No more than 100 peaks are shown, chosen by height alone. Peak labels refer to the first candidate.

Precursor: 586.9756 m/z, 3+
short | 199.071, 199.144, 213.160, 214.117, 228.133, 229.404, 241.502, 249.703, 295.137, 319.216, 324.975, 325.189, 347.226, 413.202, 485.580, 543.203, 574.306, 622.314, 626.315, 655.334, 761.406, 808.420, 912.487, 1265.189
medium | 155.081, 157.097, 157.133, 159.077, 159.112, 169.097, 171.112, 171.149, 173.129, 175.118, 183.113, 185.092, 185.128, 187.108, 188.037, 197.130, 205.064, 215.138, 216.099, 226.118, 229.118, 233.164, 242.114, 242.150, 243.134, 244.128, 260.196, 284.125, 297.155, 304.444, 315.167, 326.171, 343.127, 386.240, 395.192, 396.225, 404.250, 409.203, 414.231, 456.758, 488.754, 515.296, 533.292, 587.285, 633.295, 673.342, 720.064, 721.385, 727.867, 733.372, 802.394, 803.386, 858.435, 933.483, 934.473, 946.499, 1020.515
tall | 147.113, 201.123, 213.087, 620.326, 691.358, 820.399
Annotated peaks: 147.11 (y1 +K); 260.20 (y2 +I); 347.23 (y3 +S); 404.25 (y4 +G); 533.29 (y5 +E); 620.33 (y6 +S); 691.36 (y7 +A); 820.40 (y8 +E); 933.48 (y9 +L); 1020.52 (y10 +S); 673.34 (y13(2+) +PDL); 187.11 (b2 +VS); 414.23 (b5 +VGA); 626.32 (b7 +PD); 386.24 (y4-18); 802.39 (y8-18); 803.39 (y8-17); 169.10 (b2-18); 325.19 (b4-18); 396.23 (b5-18); 721.39 (b8-18); 808.42 (b9-18); 159.11 (a2); 226.12 (internal GAP); 228.13 (internal VGA); 244.13 (internal SVG); 284.13 (internal APD); 315.17 (internal SVGA); 326.17 (internal PDL); 413.20 (internal PDLS)
Candidate: VSVGAPDLSLEASEGSIK
Reliability: 98%
Modified residues: none | Molecular formula: C75H127N19O29 | Bonds covered: 13 of 17 | Protein match: Neuroblast differentiation-associated protein AHNAK (AHNAK, Q09666) | Organism: Homo sapiens | Precursor neutral mass: 1757.905 Da | Residues whose order the peaks leave open: V1-S2, V3-A5, P6-D7

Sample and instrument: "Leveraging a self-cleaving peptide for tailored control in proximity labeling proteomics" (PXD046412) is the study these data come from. Organism of origin: Homo sapiens. Digestion was done with trypsin. Run on Q Exactive HF. Note that fragments of known charge are reported as if singly charged.